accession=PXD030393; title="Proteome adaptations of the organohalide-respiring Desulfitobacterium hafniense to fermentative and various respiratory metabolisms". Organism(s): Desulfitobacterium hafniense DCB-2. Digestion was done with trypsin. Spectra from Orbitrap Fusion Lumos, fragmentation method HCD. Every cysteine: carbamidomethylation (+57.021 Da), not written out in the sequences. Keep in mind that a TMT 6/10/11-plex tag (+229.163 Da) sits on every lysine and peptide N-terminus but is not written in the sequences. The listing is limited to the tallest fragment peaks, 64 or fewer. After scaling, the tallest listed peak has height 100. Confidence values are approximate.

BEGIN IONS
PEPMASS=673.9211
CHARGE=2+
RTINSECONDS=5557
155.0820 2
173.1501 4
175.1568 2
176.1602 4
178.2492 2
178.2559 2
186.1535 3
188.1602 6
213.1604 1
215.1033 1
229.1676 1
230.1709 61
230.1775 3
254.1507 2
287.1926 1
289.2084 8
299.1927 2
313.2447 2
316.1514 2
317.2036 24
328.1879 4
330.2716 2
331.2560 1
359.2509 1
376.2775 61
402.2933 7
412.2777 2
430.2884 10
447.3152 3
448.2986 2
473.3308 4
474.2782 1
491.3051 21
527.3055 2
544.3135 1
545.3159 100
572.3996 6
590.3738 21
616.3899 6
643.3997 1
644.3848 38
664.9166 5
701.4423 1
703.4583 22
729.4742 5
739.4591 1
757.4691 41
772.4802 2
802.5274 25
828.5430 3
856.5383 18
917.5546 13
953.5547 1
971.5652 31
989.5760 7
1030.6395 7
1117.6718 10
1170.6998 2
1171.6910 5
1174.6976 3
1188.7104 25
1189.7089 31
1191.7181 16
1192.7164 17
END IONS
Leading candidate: SLDVLVDK
Estimated probability: 99%
Elemental formula: C55[13C]8H109N11[15N]2O18 | Calculated mass: 1345.8223 Da | Share of listed intensity explained: 76% | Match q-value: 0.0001 | Protein match: Phospho-2-dehydro-3-deoxyheptonate aldolase (Dhaf_1152, B8G0Z6) | Residues: 102-109 | Species: Desulfitobacterium hafniense
Fragment ions: y1+ 376.2775, y2+ 491.3051, y3+ 590.3738, y4+ 703.4583, y5+ 802.5274, y6+ 917.5546, y7+ 1030.6395, b1+ 317.2036, b2+ 430.2884, b3+ 545.3159, b4+ 644.3848, b5+ 757.4691, b6+ 856.5383, b7+ 971.5652, y1-NH3+ 359.2509, y2-NH3+ 474.2782, b2-H2O+ 412.2777, b3-H2O+ 527.3055, b5-H2O+ 739.4591, b7-H2O+ 953.5547, a1+ 289.2084, a2+ 402.2933, a4+ 616.3899, a5+ 729.4742, a6+ 828.5430, precursor-H2O++ 664.9166, internal-VL 213.1604, internal-DV 215.1033, internal-LDV 328.1879, cleaved tag 230.1709